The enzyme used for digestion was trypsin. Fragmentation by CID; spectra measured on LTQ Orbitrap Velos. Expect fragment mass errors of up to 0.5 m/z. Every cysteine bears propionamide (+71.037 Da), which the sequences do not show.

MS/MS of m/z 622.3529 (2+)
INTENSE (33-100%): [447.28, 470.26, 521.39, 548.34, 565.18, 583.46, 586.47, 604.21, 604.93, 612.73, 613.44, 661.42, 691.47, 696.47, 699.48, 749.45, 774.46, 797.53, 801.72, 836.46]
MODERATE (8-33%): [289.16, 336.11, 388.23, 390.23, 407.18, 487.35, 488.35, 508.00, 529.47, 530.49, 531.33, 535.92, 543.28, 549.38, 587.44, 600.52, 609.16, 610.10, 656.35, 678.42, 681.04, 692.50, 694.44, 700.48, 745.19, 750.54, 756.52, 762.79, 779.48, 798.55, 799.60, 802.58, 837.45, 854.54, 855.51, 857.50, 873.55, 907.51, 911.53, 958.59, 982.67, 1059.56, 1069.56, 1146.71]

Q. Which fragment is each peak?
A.
390.23: y4
447.28: y5
548.34: y6
661.42: y7
774.46: y8
873.55: y9
470.26: b5
583.46: b6
696.47: b7
797.53: b8
854.54: b9
911.53: b10
982.67: b11
1069.56: b12
756.52: y8-H2O
678.42: b7-H2O
779.48: b8-H2O
613.44: precursor-H2O(2+)
549.38: y6 iso1
798.55: b8 iso1

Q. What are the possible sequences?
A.
#1 AADLVLITGGASR: 99%

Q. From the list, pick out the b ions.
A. b5, b6, b7, b8, b9, b10, b11 and b12.

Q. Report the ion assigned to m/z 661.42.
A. m/z 661.42 is due to y7, that is, the last 7 residues (ITGGASR), charge 1+.

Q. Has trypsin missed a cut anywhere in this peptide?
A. None present.

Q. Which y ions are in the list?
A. y4, y5, y6, y7, y8 and y9.